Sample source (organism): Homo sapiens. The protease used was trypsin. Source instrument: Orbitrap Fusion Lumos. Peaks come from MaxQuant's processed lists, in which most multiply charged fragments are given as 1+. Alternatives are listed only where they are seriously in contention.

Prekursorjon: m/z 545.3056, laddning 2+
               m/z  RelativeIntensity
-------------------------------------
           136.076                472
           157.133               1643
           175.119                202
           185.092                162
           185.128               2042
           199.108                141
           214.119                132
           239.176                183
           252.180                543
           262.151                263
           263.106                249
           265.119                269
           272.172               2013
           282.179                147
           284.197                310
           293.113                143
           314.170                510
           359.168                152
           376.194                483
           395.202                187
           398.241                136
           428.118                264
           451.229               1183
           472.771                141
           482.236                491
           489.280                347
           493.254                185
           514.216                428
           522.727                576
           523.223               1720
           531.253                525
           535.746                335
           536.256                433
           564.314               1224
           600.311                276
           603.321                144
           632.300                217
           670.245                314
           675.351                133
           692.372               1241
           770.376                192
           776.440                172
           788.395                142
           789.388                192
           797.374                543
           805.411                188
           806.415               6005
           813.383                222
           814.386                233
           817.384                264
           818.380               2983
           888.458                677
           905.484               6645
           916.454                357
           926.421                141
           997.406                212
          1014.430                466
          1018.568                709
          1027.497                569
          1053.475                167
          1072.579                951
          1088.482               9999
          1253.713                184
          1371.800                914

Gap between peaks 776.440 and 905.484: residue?
The spacing comes out at 129.044. That corresponds to glutamate (E), residue mass 129.043.

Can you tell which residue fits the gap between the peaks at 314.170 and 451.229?
The gap equals 137.059 and corresponds to histidine (H), which has a residue mass of 137.059.

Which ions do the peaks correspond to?
b8: 905.484
y6: 806.415
b2: 185.128
a2: 157.133
y5: 692.372
y4: 564.314
y3: 451.229
y8: 1018.568
b8-NH3: 888.458
y2: 314.170
b3: 284.197
y6-NH3: 789.388
y6-NH3^2+: 395.202
internal NQLH: 493.254
b7: 776.440
b4: 398.241
y5-NH3: 675.351
internal VN: 214.119

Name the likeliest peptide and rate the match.
ALVNQLHER(+10.01)
Conf.: confident
Close rivals: -

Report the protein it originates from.
Methylcrotonoyl-CoA carboxylase beta chain, mitochondrial (MCCC2, Q9HCC0), residues 51 to 59.

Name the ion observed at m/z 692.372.
For m/z 692.372, the assignment is y5: the last 5 residues (QLHER), charge 1+.